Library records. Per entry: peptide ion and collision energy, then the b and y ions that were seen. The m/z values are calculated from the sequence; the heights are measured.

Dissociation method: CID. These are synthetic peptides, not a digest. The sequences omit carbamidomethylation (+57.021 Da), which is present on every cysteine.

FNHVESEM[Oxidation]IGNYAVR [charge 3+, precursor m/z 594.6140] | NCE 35
173.116 1 y3++
175.119 2 y1+
200.092 1 b3++
254.648 1 y4++
262.119 1 b2+
274.187 7 y2+
311.669 2 y5++
314.148 1 b5++
340.180 1 y6++
345.224 16 y3+
357.664 1 b6++
396.722 13 y7++
399.178 2 b3+
422.185 2 b7++
470.239 33 y8++
495.703 60 b8++
498.246 4 b4+
508.288 16 y4+
534.761 5 y9++
552.245 47 b9++
578.277 5 y10++
580.756 16 b10++
622.331 27 y5+
627.289 10 b5+
637.777 13 b11++
642.798 3 y11++
679.352 100 y6+
692.332 2 y12++
714.321 3 b6+
719.309 21 b12++
754.827 12 b13++
760.862 3 y13++
792.436 31 y7+
804.362 15 b14++
817.883 1 y14++
843.363 16 b7+
939.472 2 y8+
990.399 20 b8+
1068.514 1 y9+
1103.483 2 b9+
1155.546 1 y10+
1160.504 1 b10+
1274.547 1 b11+
1284.589 1 y11+

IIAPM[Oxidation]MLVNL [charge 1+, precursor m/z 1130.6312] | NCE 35
345.213 1 y3+
395.265 1 b4+
458.297 1 y4+
542.301 3 b5+
589.338 3 y5+
673.341 18 b6+
736.373 1 y6+
786.425 28 b7+
833.426 100 y7+
885.494 70 b8+
904.463 46 y8+
999.537 40 b9+
1017.547 3 y9+

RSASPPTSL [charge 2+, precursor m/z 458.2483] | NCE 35
132.102 3 y1+
219.134 44 y2+
244.140 1 b2+
250.135 2 b5++
298.661 4 b6++
315.178 7 b3+
320.182 1 y3+
349.185 6 b7++
392.701 55 b8++
402.210 100 b4+
417.234 8 y4+
499.262 3 b5+
514.287 95 y5+
596.315 1 b6+
601.319 5 y6+
672.356 1 y7+
697.363 79 b7+
759.388 1 y8+
784.395 41 b8+

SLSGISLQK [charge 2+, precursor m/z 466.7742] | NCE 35
147.113 1 y1+
201.123 24 b2+
275.171 1 y2+
288.155 5 b3+
294.689 1 y5++
345.177 1 b4+
366.716 8 y7++
388.255 2 y3+
423.258 2 y8++
458.261 100 b5+
475.287 17 y4+
545.293 1 b6+
588.372 4 y5+
645.393 11 y6+
658.377 1 b7+
732.425 86 y7+
786.436 4 b8+
845.509 1 y8+

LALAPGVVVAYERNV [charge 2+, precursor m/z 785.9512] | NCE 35
232.129 1 y2+
298.213 9 b3+
369.250 15 b4+
388.230 4 y3+
466.302 1 b5+
475.259 1 y8++
517.273 10 y4+
523.324 3 b6+
553.304 1 y10++
601.830 57 y11++
622.392 12 b7+
637.349 18 y12++
670.390 5 b13++
680.336 20 y5+
693.891 7 y13++
721.461 12 b8+
727.412 7 b14++
729.409 1 y14++
751.373 23 y6+
820.529 12 b9+
850.442 22 y7+
891.566 10 b10+
949.510 26 y8+
1048.579 4 y9+
1054.630 6 b11+
1105.600 4 y10+
1183.672 3 b12+
1202.653 100 y11+
1273.690 7 y12+
1339.773 5 b13+
1386.774 1 y13+
1453.816 1 b14+
1457.811 1 y14+

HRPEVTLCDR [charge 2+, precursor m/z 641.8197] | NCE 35
290.146 1 y2+
294.167 27 b2+
310.169 1 b5++
332.658 1 y5++
360.693 1 b6++
382.192 1 y6++
391.220 1 b3+
417.235 1 b7++
450.177 2 y3+
495.240 1 y8++
497.250 1 b8++
520.263 12 b4+
554.764 6 b9++
563.261 3 y4+
573.290 5 y9++
619.331 13 b5+
664.308 4 y5+
720.379 2 b6+
763.377 16 y6+
833.463 6 b7+
892.419 2 y7+
989.472 100 y8+
993.493 1 b8+
1108.520 42 b9+
1145.573 1 y9+

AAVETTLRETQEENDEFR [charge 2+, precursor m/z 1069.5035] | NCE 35
322.187 36 y2+
371.193 1 b4+
451.230 66 y3+
472.240 4 b5+
566.257 11 y4+
573.288 1 b6+
584.249 3 y9++
600.815 1 b11++
648.771 1 y10++
665.336 2 b12++
680.300 30 y5+
686.372 3 b7+
726.821 5 y11++
783.363 10 y12++
809.342 34 y6+
833.887 6 y13++
842.473 18 b8+
844.392 3 b15++
884.411 65 y14++
938.385 19 y7+
948.932 4 y15++
971.516 18 b9+
998.466 5 y16++
1072.563 2 b10+
1167.491 39 y9+
1200.622 17 b11+
1296.534 29 y10+
1329.664 38 b12+
1452.635 1 y11+
1458.707 40 b13+
1572.750 11 b14+
1687.777 100 b15+
1816.820 37 b16+
1963.888 10 b17+

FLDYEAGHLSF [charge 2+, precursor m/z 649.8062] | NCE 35
253.118 13 y2+
261.160 24 b2+
316.164 1 y6++
366.202 4 y3+
376.187 30 b3+
380.685 1 y7++
462.217 1 y8++
467.209 4 b8++
503.261 8 y4+
519.730 2 y9++
523.751 14 b9++
539.250 9 b4+
560.283 31 y5+
567.267 100 b10++
576.272 5 y10++
631.320 49 y6+
668.293 13 b5+
739.330 16 b6+
760.362 31 y7+
796.351 4 b7+
923.426 32 y8+
933.410 14 b8+
1038.453 95 y9+
1046.494 31 b9+
1133.526 39 b10+
1151.537 4 y10+

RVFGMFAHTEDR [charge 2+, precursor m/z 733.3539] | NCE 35
256.177 2 b2+
290.146 32 y2+
364.670 1 y6++
403.245 3 b3+
405.210 1 b7++
419.188 3 y3+
438.204 2 y7++
460.267 5 b4+
473.739 8 b8++
520.236 8 y4+
524.263 10 b9++
532.235 2 y9++
588.785 11 b10++
591.307 6 b5+
605.769 7 y10++
646.298 26 b11++
655.303 10 y11++
657.295 14 y5+
728.332 4 y6+
738.376 6 b6+
809.413 23 b7+
875.401 10 y7+
946.472 15 b8+
1006.441 5 y8+
1047.519 6 b9+
1063.463 9 y9+
1176.562 56 b10+
1210.531 15 y10+
1291.589 100 b11+
1309.599 27 y11+

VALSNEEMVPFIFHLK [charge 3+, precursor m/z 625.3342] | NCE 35
199.132 1 y3++
260.197 1 y2+
284.197 2 b3+
329.208 1 y5++
371.229 1 b4+
397.256 2 y3+
402.742 1 y6++
451.268 32 y7++
485.272 1 b5+
500.803 3 y8++
544.324 4 y4+
566.323 1 y9++
614.314 3 b6+
630.844 1 y10++
657.408 3 y5+
695.365 4 y11++
743.357 3 b7+
752.387 12 y12++
795.903 42 y13++
804.477 2 y6+
807.903 1 b14++
852.445 100 y14++
864.445 1 b15++
874.398 9 b8+
887.963 22 y15++
901.529 24 y7+
973.466 5 b9+
1000.598 1 y8+
1070.519 1 b10+
1131.638 1 y9+
1217.587 1 b11+
1260.681 1 y10+
1330.671 1 b12+
1389.724 1 y11+
1477.740 1 b13+

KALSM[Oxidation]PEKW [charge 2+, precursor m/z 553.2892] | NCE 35
200.139 5 b2+
205.097 28 y1+
274.149 1 b5++
280.147 1 y4++
313.223 12 b3+
333.192 31 y2+
353.665 1 y5++
387.197 2 b7++
397.181 2 y6++
400.255 9 b4+
451.244 15 b8++
462.235 7 y3+
489.242 6 y8++
547.291 8 b5+
559.287 27 y4+
644.344 6 b6+
706.323 15 y5+
773.386 100 b7+
793.355 27 y6+
901.481 76 b8+
906.439 33 y7+
977.476 56 y8+

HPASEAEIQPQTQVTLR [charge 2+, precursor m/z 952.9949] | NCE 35
288.203 13 y2+
306.156 1 b3+
389.251 6 y3+
393.188 2 b4+
482.230 2 b9++
488.319 12 y4+
522.231 7 b5+
592.343 4 y10++
593.268 15 b6+
594.786 5 b11++
616.378 8 y5+
692.383 7 y12++
709.339 13 b13++
717.425 8 y6+
722.310 25 b7+
800.420 6 y14++
809.397 5 b15++
835.394 26 b8+
845.484 5 y7+
865.939 8 b16++
884.465 44 y16++
942.537 100 y8+
963.453 14 b9+
1060.506 4 b10+
1070.595 40 y9+
1183.679 17 y10+
1188.564 2 b11+
1289.612 2 b12+
1312.722 18 y11+
1383.759 13 y12+
1417.671 5 b13+
1512.802 1 y13+
1516.739 1 b14+
1599.834 26 y14+
1617.787 1 b15+
1670.871 55 y15+
1730.871 7 b16+
1767.924 3 y16+

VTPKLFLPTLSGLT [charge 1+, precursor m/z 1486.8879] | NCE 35
426.271 1 b4+
490.287 1 y5+
539.355 2 b5+
591.335 1 y6+
686.424 8 b6+
688.388 25 y7+
799.508 39 b7+
801.472 16 y8+
896.560 2 b8+
948.540 4 y9+
997.608 35 b9+
1061.624 3 y10+
1110.692 36 b10+
1189.719 1 y11+
1197.724 30 b11+
1254.746 16 b12+
1286.772 69 y12+
1367.830 100 b13+
1387.820 2 y13+

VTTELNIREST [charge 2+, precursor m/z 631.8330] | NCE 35
201.123 9 b2+
207.098 11 y2+
302.171 3 b3+
303.166 1 y5++
336.140 6 y3+
360.188 1 y6++
431.214 16 b4+
464.267 6 b8++
481.251 4 y8++
492.241 100 y4+
528.788 19 b9++
531.775 73 y9++
544.298 27 b5+
572.304 80 b10++
582.299 14 y10++
605.325 61 y5+
658.341 12 b6+
719.368 93 y6+
771.425 36 b7+
832.452 58 y7+
927.526 31 b8+
961.495 23 y8+
1056.568 31 b9+
1062.543 57 y9+
1143.600 5 b10+
1163.590 4 y10+